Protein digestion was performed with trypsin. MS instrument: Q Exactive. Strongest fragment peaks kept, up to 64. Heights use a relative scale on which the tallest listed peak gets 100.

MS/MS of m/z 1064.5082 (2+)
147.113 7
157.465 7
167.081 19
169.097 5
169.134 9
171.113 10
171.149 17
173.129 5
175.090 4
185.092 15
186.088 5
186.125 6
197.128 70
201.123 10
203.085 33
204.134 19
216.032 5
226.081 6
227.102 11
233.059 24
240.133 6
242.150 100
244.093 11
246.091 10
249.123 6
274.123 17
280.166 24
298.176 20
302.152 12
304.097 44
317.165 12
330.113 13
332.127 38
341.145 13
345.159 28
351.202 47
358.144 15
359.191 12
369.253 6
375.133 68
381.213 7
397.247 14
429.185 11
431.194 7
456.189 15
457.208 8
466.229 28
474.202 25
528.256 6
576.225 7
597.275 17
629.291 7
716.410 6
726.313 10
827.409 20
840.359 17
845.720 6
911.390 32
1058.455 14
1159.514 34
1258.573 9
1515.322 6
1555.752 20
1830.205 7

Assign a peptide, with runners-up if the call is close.
1. AAVVCEPSLVTFANEMDFGK (prob. 99%)

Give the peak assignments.
- y(1), 147.113
- y(2), 204.134
- y(3), 351.202
- y(4), 466.229
- y(5), 597.275
- y(6), 726.313
- y(7), 840.359
- y(8), 911.390
- y(9), 1058.455
- y(10), 1159.514
- y(11), 1258.573
- y(14), 1555.752
- b(3), 242.150
- y(2)-H2O, 186.125
- int. PSL-H2O, 280.166
- int. PSL, 298.176
- int. VVC, 302.152
- int. CEP, 330.113
- int. VCE, 332.127
- int. NEM, 375.133
- int. PSLV, 397.247
- int. VVCE, 431.194

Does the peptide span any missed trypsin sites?
No missed cleavages.

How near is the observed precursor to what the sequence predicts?
Error +0.1 ppm vs. calculated m/z 1064.5081.

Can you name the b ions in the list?
b3.